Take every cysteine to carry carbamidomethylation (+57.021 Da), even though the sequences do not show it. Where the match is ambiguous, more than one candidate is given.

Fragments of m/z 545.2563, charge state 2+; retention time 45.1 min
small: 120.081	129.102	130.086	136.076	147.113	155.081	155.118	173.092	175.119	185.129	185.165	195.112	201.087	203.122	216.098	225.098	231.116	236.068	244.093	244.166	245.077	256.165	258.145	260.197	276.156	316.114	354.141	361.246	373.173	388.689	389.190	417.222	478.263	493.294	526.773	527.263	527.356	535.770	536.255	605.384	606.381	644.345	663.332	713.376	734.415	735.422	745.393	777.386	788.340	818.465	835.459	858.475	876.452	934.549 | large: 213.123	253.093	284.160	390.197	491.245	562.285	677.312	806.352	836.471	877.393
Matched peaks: y(1)-H2O (129.102), y(1)-NH3 (130.086), y(1) (147.113), AT-H2O internal (155.081), AT internal (173.092), a(2) (185.129), b(2)-H2O (195.112), AE internal (201.087), b(2) (213.123), TN internal (216.098), NE internal (244.093), ED internal (245.077), a(3) (256.165), y(2)-H2O (258.145), y(2) (276.156), b(3) (284.160), AED internal (316.114), y(3)-NH3 (373.173), y(3) (390.197), y(4) (491.245), p-H2O++ (536.255), y(5) (562.285), y(6) (677.312), y(7)-H2O (788.340), y(7) (806.352), y(8) (877.393)
Sequences that fit:
* [+27.9949]-LAAEDATNEK (strong)
Matched intensity: 56% | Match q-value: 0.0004 | Measured neutral mass: 1088.498 Da

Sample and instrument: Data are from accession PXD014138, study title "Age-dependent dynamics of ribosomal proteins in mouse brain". Taxonomy: Mus musculus. Conditions of this sample: strain: CD-1 IGS. Enzymatic digestion was performed using trypsin. Spectrometer: Orbitrap Fusion.